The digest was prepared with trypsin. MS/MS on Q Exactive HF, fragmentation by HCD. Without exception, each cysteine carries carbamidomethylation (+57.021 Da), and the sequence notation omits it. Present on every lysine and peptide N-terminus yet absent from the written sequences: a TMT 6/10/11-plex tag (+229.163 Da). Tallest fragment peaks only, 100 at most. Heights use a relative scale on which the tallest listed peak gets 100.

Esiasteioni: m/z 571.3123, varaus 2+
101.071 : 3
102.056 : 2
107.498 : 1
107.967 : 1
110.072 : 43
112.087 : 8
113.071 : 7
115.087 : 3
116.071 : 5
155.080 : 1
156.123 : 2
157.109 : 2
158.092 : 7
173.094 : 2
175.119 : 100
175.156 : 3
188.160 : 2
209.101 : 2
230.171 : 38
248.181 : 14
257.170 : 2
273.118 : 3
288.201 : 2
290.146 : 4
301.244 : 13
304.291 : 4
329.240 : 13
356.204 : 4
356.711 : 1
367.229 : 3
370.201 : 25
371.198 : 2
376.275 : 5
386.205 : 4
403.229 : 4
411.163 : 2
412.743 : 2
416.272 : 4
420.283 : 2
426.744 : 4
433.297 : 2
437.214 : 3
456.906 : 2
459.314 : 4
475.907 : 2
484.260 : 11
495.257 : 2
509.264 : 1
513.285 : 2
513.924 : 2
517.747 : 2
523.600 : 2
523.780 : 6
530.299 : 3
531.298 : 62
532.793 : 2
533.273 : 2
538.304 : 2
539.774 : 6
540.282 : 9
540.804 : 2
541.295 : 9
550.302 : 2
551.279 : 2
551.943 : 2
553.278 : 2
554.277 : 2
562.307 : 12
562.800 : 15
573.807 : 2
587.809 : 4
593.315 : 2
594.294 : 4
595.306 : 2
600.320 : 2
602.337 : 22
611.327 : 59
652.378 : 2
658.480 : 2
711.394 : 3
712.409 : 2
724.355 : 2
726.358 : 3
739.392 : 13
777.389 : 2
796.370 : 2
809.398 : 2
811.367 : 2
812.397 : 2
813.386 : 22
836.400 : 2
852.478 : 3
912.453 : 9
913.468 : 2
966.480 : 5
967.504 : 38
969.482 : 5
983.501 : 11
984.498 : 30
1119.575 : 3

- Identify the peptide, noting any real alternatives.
  VSDAHLDR (confident)

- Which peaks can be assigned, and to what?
  immonium H 110.072, immonium R-17 112.087, y1-18 157.109, y1-17 158.092, y1 175.119, internal-AH 209.101, whole tag 230.171, y2-17 273.118, y2 290.146, a1 301.244, b1 329.240, b5^2 370.201, y3-17 386.205, y3 403.229, internal-SDAH 411.163, b2 416.272, b6^2 426.744, internal-DAHL 437.214, b7^2 484.260, b3-18 513.285, b3 531.298, parent-18^2 562.307, parent-17^2 562.800, y5-18 593.315, y5-17 594.294, b4 602.337, y5 611.327, a5 711.394, y6 726.358, b5 739.392, y7 813.386, b6 852.478, b7 967.504

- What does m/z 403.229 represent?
  mz=403.229; ion=y3; description=the last 3 residues (LDR), charge 1+

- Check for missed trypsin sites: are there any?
  No missed sites.

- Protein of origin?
  Histidine-rich glycoprotein (Hrg, Q99PS8), residues 53 to 60 (shared; other genes: 2).